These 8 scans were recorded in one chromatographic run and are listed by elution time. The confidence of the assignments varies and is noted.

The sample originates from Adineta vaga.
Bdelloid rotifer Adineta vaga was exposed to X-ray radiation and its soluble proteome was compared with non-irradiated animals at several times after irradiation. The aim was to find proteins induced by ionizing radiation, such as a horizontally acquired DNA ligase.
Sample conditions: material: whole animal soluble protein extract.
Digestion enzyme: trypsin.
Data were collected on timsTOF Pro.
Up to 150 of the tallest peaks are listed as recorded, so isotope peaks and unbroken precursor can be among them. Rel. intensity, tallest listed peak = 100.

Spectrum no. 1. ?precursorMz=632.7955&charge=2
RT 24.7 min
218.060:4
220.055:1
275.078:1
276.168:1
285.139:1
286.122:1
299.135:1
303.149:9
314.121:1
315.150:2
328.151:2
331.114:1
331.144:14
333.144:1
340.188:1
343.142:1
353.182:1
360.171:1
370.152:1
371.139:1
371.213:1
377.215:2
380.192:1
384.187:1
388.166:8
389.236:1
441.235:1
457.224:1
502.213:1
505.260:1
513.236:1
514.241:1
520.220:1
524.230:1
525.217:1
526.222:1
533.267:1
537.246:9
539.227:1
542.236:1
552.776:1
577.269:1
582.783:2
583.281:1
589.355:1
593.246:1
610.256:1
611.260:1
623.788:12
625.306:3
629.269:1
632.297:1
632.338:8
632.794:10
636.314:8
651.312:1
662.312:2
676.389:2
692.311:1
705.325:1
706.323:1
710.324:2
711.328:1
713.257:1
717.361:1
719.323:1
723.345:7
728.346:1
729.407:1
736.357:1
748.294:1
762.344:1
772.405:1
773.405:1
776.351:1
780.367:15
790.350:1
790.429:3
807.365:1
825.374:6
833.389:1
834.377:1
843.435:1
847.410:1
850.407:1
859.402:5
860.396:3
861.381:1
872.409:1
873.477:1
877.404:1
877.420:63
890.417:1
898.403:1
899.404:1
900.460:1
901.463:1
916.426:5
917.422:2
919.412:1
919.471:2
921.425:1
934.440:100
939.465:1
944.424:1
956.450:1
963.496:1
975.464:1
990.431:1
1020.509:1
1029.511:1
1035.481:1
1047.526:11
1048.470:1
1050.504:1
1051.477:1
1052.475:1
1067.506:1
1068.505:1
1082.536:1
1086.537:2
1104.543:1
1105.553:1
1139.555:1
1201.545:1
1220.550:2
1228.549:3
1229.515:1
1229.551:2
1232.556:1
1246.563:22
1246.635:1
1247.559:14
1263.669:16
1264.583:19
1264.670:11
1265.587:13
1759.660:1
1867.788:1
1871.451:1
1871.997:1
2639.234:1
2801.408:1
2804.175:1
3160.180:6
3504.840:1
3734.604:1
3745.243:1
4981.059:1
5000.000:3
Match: C(+57.02)GIGPGSVC(+57.02)TTR
ID confidence: 99%
Theoretical neutral mass: 1263.5700 Da
Mass error: +5.1 ppm
Measured neutral mass: 1263.576 Da
Peak labels: 218.060 [b2]; 276.168 [y2]; 299.135 [GPGS internal]; 303.149 [a3]; 331.144 [b3]; 360.171 [a4]; 370.152 [b4-H2O]; 377.215 [y3]; 388.166 [b4]; 514.241 [a6]; 520.220 [y4-NH3]; 524.230 [b6-H2O]; 537.246 [y4]; 542.236 [b6]; 552.776 [y11²⁺]; 623.788 [precursor-H2O²⁺]; 629.269 [b7]; 632.794 [precursor²⁺]; 636.314 [y5]; 710.324 [b8-H2O]; 711.328 [b8-H2O isotope]; 723.345 [y6]; 728.346 [b8]; 780.367 [y7]; 877.420 [y8]; 916.426 [y9-H2O]; 917.422 [y9-H2O isotope]; 934.440 [y9]; 1029.511 [y10-H2O]; 1047.526 [y10]; 1086.537 [y11-H2O]; 1104.543 [y11]; 1105.553 [y11 isotope]; 1264.583 [precursor]; 1265.587 [precursor isotope]

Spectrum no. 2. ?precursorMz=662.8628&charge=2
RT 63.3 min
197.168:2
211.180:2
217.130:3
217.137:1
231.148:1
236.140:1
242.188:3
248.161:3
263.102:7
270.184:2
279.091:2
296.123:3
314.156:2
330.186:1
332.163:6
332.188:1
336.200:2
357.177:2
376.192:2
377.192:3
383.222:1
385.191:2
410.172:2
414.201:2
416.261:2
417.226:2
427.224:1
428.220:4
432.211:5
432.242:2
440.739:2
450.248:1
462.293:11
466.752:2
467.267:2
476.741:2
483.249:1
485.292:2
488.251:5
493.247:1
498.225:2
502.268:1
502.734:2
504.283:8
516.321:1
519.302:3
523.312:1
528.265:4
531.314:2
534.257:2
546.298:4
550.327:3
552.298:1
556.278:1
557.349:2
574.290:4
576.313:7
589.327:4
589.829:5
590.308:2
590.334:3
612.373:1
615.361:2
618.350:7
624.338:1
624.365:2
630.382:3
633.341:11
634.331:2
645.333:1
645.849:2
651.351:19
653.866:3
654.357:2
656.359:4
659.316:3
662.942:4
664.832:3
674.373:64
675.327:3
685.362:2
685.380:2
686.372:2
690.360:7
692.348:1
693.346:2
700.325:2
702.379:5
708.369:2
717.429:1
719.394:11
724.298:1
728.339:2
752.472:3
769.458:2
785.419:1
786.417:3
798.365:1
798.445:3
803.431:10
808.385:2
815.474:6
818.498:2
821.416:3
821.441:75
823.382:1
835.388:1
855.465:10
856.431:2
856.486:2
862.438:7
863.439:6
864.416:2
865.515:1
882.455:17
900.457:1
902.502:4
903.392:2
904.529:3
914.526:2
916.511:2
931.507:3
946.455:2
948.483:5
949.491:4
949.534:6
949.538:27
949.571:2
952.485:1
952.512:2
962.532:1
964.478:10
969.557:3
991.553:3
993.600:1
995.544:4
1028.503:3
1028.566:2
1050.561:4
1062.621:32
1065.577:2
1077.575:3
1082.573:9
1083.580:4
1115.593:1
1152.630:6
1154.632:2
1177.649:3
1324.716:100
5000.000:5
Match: FDIKFPDTLTK
ID confidence: 99%
Theoretical neutral mass: 1323.7075 Da
Mass error: +2.7 ppm
Measured neutral mass: 1323.711 Da
Peak labels: 242.188 [IK internal]; 248.161 [y2]; 263.102 [b2]; 462.293 [y4]; 488.251 [KFPD internal]; 504.283 [b4]; 528.265 [PDTLT internal]; 589.327 [y10²⁺]; 589.829 [y10²⁺ isotope]; 590.334 [y10²⁺ 2nd isotope]; 633.341 [b5-H2O]; 651.351 [b5]; 656.359 [y6-H2O]; 674.373 [y6]; 803.431 [y7-H2O]; 821.441 [y7]; 949.534 [y8]; 964.478 [b8]; 1062.621 [y9]; 1177.649 [y10]; 1324.716 [precursor]

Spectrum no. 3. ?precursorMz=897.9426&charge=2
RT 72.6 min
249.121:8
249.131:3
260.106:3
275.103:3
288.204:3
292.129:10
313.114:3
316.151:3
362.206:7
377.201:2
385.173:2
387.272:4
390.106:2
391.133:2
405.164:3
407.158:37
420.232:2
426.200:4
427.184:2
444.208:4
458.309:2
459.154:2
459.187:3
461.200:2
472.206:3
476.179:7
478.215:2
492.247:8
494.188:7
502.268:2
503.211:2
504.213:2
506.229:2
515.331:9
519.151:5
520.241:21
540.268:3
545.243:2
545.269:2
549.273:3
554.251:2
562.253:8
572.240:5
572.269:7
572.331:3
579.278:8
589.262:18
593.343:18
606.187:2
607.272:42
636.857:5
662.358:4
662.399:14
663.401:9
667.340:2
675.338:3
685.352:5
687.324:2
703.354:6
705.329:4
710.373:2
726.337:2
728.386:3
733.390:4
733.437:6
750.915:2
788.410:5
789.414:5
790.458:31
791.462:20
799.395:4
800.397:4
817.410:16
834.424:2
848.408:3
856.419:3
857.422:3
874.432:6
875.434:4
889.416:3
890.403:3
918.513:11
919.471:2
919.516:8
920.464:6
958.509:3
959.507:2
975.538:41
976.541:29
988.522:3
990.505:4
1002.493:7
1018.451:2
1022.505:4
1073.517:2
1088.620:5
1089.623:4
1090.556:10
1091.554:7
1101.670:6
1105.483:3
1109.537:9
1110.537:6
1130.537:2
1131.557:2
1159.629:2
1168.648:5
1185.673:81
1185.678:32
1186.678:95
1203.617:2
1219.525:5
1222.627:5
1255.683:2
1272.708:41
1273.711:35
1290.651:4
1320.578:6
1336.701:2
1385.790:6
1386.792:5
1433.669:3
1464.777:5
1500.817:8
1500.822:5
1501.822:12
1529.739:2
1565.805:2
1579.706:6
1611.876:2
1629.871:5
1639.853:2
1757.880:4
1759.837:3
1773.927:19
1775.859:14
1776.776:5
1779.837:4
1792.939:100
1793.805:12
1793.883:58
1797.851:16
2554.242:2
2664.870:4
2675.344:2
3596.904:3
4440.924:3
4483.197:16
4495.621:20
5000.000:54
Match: TFLLTNSEYWYTEK
ID confidence: 90%
Theoretical neutral mass: 1793.8512 Da
Mass error: +10.8 ppm
Measured neutral mass: 1793.871 Da
Peak labels: 249.121 [b2]; 362.206 [b3]; 377.201 [y3]; 540.268 [y4]; 726.337 [y5]; 889.416 [y6]; 1018.451 [y7]; 1105.483 [y8]; 1219.525 [y9]; 1320.578 [y10]; 1433.669 [y11]; 1529.739 [y12-NH3]
Probable second peptide in the scan: YQDLSPIGQGAFGAVIR, 2+, precursor 896.48. Ions: 288.204 [y2]; 292.129 [b2]; 387.272 [y3]; 407.158 [b3]; 458.309 [y4]; 515.331 [y5]; 520.241 [b4]; 607.272 [b5]; 662.399 [y6]; 733.437 [y7]; 790.458 [y8]; 817.410 [b7]; 874.432 [b8]; 918.513 [y9]; 975.538 [y10]; 1002.493 [b9]; 1088.620 [y11]; 1185.673 [y12]; 1272.708 [y13]; 1385.790 [y14]; 1500.817 [y15]

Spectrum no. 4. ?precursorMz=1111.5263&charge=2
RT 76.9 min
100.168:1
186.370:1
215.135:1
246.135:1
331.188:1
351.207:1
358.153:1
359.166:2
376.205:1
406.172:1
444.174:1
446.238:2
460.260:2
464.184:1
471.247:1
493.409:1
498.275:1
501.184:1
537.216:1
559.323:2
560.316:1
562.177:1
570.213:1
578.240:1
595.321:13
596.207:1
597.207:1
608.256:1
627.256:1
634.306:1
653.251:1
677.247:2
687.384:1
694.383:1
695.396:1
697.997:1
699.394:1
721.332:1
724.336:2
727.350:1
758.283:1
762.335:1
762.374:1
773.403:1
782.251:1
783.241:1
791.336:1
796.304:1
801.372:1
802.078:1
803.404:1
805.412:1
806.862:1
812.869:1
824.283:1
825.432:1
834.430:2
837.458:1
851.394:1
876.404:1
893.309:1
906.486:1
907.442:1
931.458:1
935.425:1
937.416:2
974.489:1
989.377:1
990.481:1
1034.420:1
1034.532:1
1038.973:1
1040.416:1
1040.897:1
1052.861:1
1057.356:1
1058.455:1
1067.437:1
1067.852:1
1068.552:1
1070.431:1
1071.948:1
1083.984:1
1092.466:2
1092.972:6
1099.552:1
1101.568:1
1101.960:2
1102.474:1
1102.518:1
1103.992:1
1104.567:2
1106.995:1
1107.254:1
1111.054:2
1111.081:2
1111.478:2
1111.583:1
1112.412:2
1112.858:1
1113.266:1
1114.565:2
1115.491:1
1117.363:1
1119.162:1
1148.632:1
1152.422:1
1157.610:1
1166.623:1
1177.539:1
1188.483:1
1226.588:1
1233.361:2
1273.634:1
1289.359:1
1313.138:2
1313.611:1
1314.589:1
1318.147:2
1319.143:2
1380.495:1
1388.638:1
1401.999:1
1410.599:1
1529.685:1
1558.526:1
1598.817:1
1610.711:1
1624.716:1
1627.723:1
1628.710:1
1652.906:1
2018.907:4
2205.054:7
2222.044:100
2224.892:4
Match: EIDIYSLC(+57.02)EHHMVPFFGK
ID confidence: 60%
Also possible: something unlisted (prob. 40%)
Measured neutral mass: 2221.038 Da
Peak labels: 215.135 [a2]; 351.207 [y3]; 471.247 [b4]; 498.275 [y4]; 595.321 [y5]; 634.306 [b5]; 694.383 [y6]; 721.332 [b6]; 825.432 [y7]; 834.430 [b7]; 876.404 [y14²⁺]; 1099.552 [y9]; 1102.518 [precursor-H2O²⁺]; 1388.638 [y11]; 1627.723 [b13]; 2018.907 [b16]; 2222.044 [precursor]

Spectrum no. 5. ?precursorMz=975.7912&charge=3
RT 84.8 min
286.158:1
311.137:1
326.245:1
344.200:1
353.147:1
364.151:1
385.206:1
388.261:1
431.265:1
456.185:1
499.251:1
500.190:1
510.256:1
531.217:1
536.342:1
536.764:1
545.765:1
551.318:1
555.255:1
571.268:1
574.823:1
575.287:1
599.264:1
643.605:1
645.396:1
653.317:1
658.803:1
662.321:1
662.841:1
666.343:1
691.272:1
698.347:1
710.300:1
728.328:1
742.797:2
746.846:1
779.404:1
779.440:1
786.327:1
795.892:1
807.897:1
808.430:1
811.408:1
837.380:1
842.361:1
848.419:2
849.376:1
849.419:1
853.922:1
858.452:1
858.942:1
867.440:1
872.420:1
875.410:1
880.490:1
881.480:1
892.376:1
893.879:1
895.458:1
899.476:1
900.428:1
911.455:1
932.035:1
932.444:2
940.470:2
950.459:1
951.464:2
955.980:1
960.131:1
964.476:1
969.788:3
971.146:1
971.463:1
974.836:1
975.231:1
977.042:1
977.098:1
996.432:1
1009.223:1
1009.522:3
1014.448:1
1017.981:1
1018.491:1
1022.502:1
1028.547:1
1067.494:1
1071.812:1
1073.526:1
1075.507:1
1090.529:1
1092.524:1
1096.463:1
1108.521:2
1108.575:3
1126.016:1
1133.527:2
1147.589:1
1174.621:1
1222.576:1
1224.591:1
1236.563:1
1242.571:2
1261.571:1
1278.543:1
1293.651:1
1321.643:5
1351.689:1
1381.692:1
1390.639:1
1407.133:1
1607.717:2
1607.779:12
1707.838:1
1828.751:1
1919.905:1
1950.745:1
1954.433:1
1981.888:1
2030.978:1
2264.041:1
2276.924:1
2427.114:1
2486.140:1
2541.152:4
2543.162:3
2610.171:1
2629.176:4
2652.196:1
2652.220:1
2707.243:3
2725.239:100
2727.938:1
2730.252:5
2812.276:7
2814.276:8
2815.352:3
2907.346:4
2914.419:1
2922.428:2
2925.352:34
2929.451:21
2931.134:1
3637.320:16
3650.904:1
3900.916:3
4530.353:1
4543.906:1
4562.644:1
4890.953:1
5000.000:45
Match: LSPSGGYNDMGMTEKDTIETFDYLIK
ID confidence: 90%
Theoretical neutral mass: 2924.3460 Da
Mass error: +2.0 ppm
Measured neutral mass: 2924.352 Da
Peak labels: 364.151 [TFD internal]; 385.206 [b4]; 499.251 [b6]; 536.342 [y4]; 662.321 [b7]; 842.361 [b16²⁺]; 858.452 [y14²⁺]; 881.480 [y7-H2O]; 899.476 [y7]; 969.788 [precursor-H2O³⁺]; 1017.981 [y17²⁺]; 1018.491 [y17²⁺ isotope]; 1075.507 [y18²⁺]; 1242.571 [y21²⁺]; 2264.041 [y19]; 2427.114 [y20]; 2541.152 [y22]; 2610.171 [y23-H2O]; 2707.243 [y24-H2O]; 2725.239 [y24]; 2812.276 [y25]; 2925.352 [precursor]

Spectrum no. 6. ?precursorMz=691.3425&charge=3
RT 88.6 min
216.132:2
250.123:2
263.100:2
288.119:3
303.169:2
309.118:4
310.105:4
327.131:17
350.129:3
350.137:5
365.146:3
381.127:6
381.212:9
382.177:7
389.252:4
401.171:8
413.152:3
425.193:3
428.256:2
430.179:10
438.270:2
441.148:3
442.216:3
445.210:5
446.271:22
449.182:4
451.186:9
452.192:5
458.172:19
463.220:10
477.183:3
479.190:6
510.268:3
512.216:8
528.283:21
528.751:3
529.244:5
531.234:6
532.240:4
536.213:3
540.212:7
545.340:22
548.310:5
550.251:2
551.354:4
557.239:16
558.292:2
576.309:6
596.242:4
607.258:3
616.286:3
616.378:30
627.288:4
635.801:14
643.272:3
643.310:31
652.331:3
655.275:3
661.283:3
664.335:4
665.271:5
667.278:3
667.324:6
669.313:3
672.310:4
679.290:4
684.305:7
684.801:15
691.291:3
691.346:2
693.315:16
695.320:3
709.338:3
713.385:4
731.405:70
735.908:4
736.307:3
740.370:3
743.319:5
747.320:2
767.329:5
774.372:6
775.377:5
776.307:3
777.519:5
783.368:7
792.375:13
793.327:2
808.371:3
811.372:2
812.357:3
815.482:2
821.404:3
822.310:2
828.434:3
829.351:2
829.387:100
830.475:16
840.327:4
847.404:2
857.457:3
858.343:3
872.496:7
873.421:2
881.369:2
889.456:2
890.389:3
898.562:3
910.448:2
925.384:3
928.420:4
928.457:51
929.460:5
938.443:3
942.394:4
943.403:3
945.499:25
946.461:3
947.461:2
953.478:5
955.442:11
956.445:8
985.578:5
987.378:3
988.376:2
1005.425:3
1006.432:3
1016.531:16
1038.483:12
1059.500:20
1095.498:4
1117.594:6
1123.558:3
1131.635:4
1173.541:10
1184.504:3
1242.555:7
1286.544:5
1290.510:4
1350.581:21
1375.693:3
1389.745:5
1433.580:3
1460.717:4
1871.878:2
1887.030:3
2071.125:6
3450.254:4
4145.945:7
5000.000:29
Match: ISFDLSEYTADVDAVGTLR
ID confidence: 99%
Theoretical neutral mass: 2071.0110 Da
Mass error: -2.6 ppm
Measured neutral mass: 2071.006 Da
Peak labels: 288.119 [TAD internal]; 350.137 [SFD internal]; 389.252 [y3]; 428.256 [y4-H2O]; 445.210 [b4-H2O]; 446.271 [y4]; 451.186 [YTAD internal]; 452.192 [YTAD internal isotope]; 463.220 [b4]; 545.340 [y5]; 548.310 [a5]; 558.292 [b5-H2O]; 576.309 [b5]; 616.378 [y6]; 691.346 [precursor³⁺]; 731.405 [y7]; 774.372 [b7-H2O]; 775.377 [b7-H2O isotope]; 792.375 [b7]; 830.475 [y8]; 945.499 [y9]; 955.442 [b8]; 956.445 [b8 isotope]; 1016.531 [y10]; 1038.483 [b9-H2O]; 1117.594 [y11]; 1242.555 [b11]

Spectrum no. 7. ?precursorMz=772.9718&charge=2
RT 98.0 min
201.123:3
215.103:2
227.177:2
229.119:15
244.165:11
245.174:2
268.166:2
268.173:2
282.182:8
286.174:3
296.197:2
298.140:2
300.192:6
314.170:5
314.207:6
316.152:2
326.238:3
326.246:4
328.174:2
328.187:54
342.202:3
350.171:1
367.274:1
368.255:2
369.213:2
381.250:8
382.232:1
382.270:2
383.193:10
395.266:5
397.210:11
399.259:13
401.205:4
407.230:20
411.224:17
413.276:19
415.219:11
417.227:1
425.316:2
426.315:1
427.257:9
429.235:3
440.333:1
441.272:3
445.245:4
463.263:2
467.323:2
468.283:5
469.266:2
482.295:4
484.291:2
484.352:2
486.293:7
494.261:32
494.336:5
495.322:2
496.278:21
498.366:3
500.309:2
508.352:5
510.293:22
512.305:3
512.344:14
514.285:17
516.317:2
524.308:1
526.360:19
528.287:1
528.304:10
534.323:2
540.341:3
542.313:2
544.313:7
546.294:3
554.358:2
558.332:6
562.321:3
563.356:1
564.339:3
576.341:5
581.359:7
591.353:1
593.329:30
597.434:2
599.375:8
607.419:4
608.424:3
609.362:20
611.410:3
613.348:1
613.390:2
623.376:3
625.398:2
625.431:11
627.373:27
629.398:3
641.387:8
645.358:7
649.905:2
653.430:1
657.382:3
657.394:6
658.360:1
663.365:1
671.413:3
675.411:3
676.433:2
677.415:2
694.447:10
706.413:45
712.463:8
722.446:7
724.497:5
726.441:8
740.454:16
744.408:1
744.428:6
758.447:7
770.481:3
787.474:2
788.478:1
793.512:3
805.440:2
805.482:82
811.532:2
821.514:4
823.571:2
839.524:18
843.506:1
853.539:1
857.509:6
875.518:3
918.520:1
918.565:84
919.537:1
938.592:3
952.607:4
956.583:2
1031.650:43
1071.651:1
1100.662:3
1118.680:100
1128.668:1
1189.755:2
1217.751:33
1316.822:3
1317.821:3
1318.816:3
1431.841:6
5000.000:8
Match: IDVVSLIVLVSYPK
ID confidence: 99%
Theoretical neutral mass: 1543.9225 Da
Mass error: +4.2 ppm
Measured neutral mass: 1543.929 Da
Peak labels: 201.123 [a2]; 215.103 [DV internal]; 227.177 [LI internal]; 229.119 [b2]; 244.165 [y2]; 268.166 [VVS-H2O internal]; 286.174 [VVS internal]; 296.197 [SLI-H2O internal]; 300.192 [a3]; 314.170 [DVV internal]; 314.207 [SLI internal]; 326.246 [LIV internal]; 328.187 [b3]; 350.171 [VSY internal]; 399.259 [a4]; 401.205 [DVVS internal]; 407.230 [y3]; 413.276 [VSLI internal]; 427.257 [b4]; 486.293 [a5]; 494.261 [y4]; 496.278 [b5-H2O]; 514.285 [b5]; 593.329 [y5]; 599.375 [a6]; 609.362 [b6-H2O]; 627.373 [b6]; 649.905 [y12-H2O²⁺]; 706.413 [y6]; 712.463 [a7]; 722.446 [b7-H2O]; 740.454 [b7]; 787.474 [y7-H2O]; 788.478 [y7-H2O isotope]; 805.482 [y7]; 811.532 [a8]; 821.514 [b8-H2O]; 839.524 [b8]; 918.565 [y8]; 952.607 [b9]; 1031.650 [y9]; 1100.662 [y10-H2O]; 1118.680 [y10]; 1217.751 [y11]; 1316.822 [y12]; 1317.821 [y12 isotope]; 1318.816 [y12 2nd isotope]; 1431.841 [y13]

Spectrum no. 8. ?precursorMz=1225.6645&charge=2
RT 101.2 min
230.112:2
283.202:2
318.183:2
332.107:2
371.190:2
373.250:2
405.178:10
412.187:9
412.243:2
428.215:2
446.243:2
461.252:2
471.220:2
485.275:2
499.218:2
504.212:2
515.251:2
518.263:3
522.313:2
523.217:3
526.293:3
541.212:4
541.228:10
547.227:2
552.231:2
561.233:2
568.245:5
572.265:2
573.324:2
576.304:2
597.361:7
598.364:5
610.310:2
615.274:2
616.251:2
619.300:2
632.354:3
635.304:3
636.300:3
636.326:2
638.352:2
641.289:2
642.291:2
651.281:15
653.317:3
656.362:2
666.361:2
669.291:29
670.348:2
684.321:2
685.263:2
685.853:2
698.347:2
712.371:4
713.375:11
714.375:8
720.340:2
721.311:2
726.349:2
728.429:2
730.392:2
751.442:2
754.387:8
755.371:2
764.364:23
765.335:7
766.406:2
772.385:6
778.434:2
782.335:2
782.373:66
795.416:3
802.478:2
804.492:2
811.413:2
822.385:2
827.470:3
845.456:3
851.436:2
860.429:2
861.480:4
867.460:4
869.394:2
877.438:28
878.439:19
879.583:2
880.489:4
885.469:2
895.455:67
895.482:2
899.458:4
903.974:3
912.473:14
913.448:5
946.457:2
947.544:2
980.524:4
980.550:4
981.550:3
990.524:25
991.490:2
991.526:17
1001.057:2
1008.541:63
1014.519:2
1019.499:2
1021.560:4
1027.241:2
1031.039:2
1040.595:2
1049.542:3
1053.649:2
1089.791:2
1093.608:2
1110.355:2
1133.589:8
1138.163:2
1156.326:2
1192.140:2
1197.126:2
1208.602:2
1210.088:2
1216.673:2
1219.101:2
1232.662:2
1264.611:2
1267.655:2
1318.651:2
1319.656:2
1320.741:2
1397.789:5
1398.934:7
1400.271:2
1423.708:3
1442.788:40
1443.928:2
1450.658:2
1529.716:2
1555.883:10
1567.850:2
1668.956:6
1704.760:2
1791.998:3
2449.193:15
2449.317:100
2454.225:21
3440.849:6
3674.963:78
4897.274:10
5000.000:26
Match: TYFEQIILPLVDTDLGSWVLK
ID confidence: 90%
Theoretical neutral mass: 2449.3145 Da
Mass error: -0.0 ppm
Measured neutral mass: 2449.314 Da
Peak labels: 332.107 [DTD internal]; 371.190 [EQI internal]; 405.178 [FEQ internal]; 412.187 [b3]; 518.263 [FEQI internal]; 523.217 [b4-H2O]; 541.228 [b4]; 568.245 [YFEQ internal]; 641.289 [a5]; 651.281 [b5-H2O]; 669.291 [b5]; 764.364 [b6-H2O]; 778.434 [y14²⁺]; 782.373 [b6]; 802.478 [y7]; 867.460 [a7]; 877.438 [b7-H2O]; 878.439 [b7-H2O isotope]; 895.455 [b7]; 980.550 [a8]; 981.550 [a8 isotope]; 990.524 [b8-H2O]; 991.526 [b8-H2O isotope]; 1008.541 [b8]; 1093.608 [y19²⁺]; 1133.589 [y10]; 1232.662 [y11]; 1442.788 [y13]; 1555.883 [y14]; 1668.956 [y15]